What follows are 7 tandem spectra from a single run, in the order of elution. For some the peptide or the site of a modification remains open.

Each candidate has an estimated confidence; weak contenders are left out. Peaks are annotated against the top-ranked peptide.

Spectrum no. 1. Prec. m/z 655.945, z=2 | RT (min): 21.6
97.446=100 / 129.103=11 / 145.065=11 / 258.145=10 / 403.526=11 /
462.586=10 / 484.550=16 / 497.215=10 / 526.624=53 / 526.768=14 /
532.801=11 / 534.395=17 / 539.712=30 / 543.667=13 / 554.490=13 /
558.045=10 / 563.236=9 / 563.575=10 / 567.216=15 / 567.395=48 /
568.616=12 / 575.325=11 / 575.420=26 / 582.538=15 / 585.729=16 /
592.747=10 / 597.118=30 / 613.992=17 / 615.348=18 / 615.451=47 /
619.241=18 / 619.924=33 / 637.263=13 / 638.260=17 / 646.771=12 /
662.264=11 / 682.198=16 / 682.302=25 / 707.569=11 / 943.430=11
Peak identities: none
Sequences that fit: unassigned

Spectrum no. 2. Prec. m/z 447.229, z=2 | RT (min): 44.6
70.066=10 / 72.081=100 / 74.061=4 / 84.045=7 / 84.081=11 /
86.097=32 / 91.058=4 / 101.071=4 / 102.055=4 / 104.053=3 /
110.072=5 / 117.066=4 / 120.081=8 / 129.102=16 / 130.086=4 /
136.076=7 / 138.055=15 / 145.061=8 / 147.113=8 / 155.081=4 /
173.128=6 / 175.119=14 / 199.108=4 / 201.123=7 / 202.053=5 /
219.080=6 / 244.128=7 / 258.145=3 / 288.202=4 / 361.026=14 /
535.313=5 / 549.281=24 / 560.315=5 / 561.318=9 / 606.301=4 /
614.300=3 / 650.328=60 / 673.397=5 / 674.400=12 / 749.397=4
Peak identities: none
Sequences that fit: no reliable match

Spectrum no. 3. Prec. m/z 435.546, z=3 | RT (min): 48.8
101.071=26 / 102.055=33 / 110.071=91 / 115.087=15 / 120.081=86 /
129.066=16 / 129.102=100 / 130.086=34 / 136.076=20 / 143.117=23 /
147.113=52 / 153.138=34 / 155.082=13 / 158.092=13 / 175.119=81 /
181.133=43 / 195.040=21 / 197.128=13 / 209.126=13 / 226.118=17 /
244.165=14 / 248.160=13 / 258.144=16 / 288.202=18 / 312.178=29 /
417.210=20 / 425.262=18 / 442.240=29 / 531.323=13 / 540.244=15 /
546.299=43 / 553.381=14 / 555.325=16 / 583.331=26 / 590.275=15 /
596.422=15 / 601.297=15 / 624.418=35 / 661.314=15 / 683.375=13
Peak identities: {"175.119": "y(1)+", "312.178": "y(2)+", "425.262": "y(3)+", "583.331": "y(5)+", "158.092": "y(1)-NH3+", "110.071": "immonium H", "120.081": "immonium F"}
Sequences that fit:
1) DDKDFTGTIHR (confidence 70%)
2) none of these (confidence 30%)

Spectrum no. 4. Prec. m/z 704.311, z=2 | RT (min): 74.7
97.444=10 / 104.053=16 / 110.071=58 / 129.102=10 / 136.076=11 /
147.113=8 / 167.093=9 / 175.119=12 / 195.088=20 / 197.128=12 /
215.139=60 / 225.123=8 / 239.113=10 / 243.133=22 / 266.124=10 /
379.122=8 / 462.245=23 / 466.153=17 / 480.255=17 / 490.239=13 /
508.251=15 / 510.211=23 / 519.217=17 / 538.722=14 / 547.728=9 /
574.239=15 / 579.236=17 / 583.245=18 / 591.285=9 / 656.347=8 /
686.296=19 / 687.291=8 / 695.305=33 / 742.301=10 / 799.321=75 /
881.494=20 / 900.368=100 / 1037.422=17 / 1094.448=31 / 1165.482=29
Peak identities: none
Sequences that fit: no confident match

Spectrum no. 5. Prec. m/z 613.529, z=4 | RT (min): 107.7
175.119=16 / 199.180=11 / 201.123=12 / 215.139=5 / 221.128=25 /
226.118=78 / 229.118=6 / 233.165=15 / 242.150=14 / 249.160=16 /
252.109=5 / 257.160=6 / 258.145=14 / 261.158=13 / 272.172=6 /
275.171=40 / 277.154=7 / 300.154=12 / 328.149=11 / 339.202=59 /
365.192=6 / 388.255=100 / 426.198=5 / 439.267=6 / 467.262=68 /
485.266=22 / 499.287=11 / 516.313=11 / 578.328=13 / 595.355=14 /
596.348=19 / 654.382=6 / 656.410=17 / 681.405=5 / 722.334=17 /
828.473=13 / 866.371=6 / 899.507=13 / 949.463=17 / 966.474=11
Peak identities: none
Sequences that fit: unassigned

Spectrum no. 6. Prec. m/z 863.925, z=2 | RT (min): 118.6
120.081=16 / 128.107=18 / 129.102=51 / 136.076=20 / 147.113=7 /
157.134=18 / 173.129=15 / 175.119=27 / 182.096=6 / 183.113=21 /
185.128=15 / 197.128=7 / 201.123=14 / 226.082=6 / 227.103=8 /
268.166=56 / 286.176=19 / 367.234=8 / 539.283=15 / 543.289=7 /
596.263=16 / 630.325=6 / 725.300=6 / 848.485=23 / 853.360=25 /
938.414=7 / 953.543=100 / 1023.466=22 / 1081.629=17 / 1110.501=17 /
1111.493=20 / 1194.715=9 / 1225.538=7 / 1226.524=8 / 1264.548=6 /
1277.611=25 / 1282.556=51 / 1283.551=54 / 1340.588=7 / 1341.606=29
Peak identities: none
Sequences that fit: unidentified

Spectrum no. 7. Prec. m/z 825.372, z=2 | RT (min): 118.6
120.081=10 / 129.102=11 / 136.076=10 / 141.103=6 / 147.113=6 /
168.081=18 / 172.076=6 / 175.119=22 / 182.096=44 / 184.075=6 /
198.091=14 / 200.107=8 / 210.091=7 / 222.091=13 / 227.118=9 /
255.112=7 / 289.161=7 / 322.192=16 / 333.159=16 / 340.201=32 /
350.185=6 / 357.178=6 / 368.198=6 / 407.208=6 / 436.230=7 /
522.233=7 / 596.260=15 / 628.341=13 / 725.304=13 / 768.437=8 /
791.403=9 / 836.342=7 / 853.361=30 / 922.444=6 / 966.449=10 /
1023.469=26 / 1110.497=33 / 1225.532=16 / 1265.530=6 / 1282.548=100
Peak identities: none
Sequences that fit: not identified

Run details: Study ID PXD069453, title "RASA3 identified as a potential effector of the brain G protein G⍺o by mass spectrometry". The sample is from Mus musculus. Sample details: material: whole brain lysate immunoprecipitate; treatment: anti-Gαo IP, GDP; dose: 100 µM nucleotide; extract: gel plug in-gel tryptic digest. Proteins were digested with trypsin. These are HCD spectra acquired on Q Exactive Plus.